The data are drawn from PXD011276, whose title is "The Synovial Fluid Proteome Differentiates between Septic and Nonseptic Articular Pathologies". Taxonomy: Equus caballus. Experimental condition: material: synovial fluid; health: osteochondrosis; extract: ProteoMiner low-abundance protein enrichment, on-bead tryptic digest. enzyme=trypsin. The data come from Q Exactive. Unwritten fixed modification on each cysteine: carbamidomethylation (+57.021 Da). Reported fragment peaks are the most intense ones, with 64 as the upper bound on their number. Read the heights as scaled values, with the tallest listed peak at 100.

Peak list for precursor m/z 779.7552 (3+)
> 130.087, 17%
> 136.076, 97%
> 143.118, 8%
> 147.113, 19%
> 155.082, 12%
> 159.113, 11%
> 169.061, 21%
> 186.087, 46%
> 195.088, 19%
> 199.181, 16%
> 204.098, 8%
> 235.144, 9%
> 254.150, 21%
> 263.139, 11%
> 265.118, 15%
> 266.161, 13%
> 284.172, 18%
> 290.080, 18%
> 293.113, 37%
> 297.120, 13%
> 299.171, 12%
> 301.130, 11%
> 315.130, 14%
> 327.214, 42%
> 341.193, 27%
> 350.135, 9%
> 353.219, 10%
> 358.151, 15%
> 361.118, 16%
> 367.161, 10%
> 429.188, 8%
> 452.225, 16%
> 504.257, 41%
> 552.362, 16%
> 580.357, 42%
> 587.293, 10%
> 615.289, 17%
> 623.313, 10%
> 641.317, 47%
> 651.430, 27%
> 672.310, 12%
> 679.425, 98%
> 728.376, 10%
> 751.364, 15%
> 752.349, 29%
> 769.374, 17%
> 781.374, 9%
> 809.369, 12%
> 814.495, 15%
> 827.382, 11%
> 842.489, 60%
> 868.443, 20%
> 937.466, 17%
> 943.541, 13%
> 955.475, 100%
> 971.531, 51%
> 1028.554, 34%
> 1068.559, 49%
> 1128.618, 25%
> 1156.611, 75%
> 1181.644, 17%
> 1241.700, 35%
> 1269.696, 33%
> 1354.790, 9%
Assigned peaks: {"y1-NH3": 130.087, "Y immonium": 136.076, "a2": 143.118, "y1": 147.113, "int. PG": 155.082, "int. GQ": 186.087, "int. GH": 195.088, "int. VY-CO": 235.144, "int. PGV": 254.150, "int. VY": 263.139, "int. YE-CO": 265.118, "y2-H2O": 266.161, "y2": 284.172, "int. YE": 293.113, "int. EGQ-H2O": 297.120, "int. GQL": 299.171, "int. HY": 301.130, "int. EGQ": 315.130, "b3": 327.214, "y3": 341.193, "int. YEG": 350.135, "int. PGVV": 353.219, "int. HYG": 358.151, "int. QHY": 429.188, "int. SVQH": 452.225, "y4": 504.257, "a6": 552.362, "b6": 580.357, "y5": 641.317, "a7": 651.430, "b7": 679.425, "y6-NH3": 752.349, "y6": 769.374, "a8": 814.495, "b8": 842.489, "y7": 868.443, "y8-H2O": 937.466, "a9": 943.541, "y8": 955.475, "b9": 971.531, "b10": 1028.554, "y9": 1068.559, "a11": 1128.618, "b11": 1156.611, "y10": 1181.644, "a12": 1241.700, "b12": 1269.696}
ID: GLRPGVVYEGQLISVQHYGHK - 0.99
Elemental formula: C106H165N31O29
Monoisotopic mass: 2336.2389 Da
Matched intensity: 86%
Backbone bonds with an ion: 16 of 20
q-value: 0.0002
Source protein: Fibronectin (FN1, Q28377)
Protein positions: 670-690
Taxon: Equus caballus
Neutral mass: 2336.244 Da
Order not shown by the fragments: G1-R3, P4-V6